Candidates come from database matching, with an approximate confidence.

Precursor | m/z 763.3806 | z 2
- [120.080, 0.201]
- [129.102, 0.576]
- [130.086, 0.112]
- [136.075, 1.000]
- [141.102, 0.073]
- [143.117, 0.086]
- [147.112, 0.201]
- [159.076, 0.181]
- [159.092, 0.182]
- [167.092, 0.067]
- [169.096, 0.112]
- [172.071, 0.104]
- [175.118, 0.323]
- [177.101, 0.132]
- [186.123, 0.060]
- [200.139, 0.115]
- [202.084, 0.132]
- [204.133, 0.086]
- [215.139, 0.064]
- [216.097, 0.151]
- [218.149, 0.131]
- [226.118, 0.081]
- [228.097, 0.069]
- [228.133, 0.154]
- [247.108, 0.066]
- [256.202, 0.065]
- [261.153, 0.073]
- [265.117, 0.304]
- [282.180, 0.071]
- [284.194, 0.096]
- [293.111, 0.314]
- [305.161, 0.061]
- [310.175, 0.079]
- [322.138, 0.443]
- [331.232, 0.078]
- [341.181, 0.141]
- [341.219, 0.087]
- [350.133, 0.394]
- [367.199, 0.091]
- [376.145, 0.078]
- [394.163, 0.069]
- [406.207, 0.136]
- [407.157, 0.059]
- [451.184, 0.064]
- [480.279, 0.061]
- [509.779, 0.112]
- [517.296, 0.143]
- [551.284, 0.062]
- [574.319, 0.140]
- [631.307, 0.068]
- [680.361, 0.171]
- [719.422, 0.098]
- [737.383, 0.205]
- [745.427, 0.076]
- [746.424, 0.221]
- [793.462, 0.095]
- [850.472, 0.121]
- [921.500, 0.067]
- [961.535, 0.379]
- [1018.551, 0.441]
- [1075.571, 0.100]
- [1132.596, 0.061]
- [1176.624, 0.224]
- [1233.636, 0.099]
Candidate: YETNPALYGE(+57.02)LAK, probable
Modifications: carbamidomethylation on E10
Mass error: +0.4 ppm
Matched intensity: 45%
Bonds covered: 11 of 12
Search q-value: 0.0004
Precursor neutral mass: 1524.747 Da
Fragment annotation:
- 136.075: imm. Y
- 129.102: y_1-H2O
- 1018.551: y_9
- 293.111: b_2
- 265.117: a_2
- 737.383: y_6
- 147.112: y_1
- 517.296: y_4
- 574.319: y_5
- 218.149: y_2
- 850.472: y_7
- 200.139: y_2-H2O
- 509.779: y_9(2+)
- 130.086: y_1-NH3
- 1233.636: y_11
- 331.232: y_3
- 376.145: b_3-H2O
- 282.180: internal PAL
- 394.163: b_3
- 921.500: y_8
- 1132.596: y_10
- 407.157: internal YGE(+57.02)

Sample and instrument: Species sampled: Arabidopsis thaliana. The study looks for proteins that interact with QQS during Arabidopsis pollen development. Anther proteins from wild type and from plants overexpressing tagged QQS (35S:QQS-Flag or 35S:QQS-GFP) at flower stages 12-15 were immunoprecipitated with anti-Flag or GFP-Trap beads and analysed by mass spectrometry. Sample conditions: material: anthers; time: flower stage 12-15; extract: immunoprecipitate. Cleaved with trypsin. Setup: LTQ, HCD.